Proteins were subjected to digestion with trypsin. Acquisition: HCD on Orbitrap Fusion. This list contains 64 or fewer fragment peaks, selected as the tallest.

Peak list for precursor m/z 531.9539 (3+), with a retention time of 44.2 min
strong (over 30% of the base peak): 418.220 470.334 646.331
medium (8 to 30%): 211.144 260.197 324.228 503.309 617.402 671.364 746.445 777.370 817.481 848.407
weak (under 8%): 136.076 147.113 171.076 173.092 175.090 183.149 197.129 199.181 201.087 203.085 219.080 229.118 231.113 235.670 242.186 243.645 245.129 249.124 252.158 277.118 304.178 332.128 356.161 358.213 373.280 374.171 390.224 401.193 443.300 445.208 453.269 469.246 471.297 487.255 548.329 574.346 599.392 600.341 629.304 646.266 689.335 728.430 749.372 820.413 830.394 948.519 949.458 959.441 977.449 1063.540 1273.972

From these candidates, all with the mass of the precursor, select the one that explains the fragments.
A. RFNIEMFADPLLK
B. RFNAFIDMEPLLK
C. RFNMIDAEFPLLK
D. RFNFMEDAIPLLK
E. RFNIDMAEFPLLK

Answer E: RFNIDMAEFPLLK. Count of matched b and y ions: 8 for A, 8 for B, 13 for C, 7 for D and 16 for E.

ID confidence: 99%
Fragment annotation: 147.11: y1; 173.09: int(AE-CO); 175.09: int(MA-CO); 183.15: int(PL-CO); 201.09: int(AE); 203.09: int(MA); 211.14: int(PL); 229.12: int(ID); 235.67: y4 2+; 242.19: y2-H2O; 245.13: int(FP); 249.12: int(EF-CO); 260.20: y2; 277.12: int(EF); 304.18: b2; 324.23: int(PLL); 332.13: int(MAE); 356.16: int(EFP-H2O); 358.21: int(FPL); 373.28: y3; 374.17: int(EFP); 390.22: a3; 401.19: b3-NH3; 418.22: b3; 445.21: int(AEFP); 470.33: y4; 471.30: int(FPLL); 487.26: int(EFPL); 617.40: y5; 629.30: b5-NH3; 646.33: b5; 728.43: y6-H2O; 746.45: y6; 749.37: a6; 777.37: b6; 817.48: y7; 820.41: a7; 830.39: b7-H2O; 848.41: b7; 948.52: y8; 949.46: a8; 959.44: b8-H2O; 977.45: b8; 1063.54: y9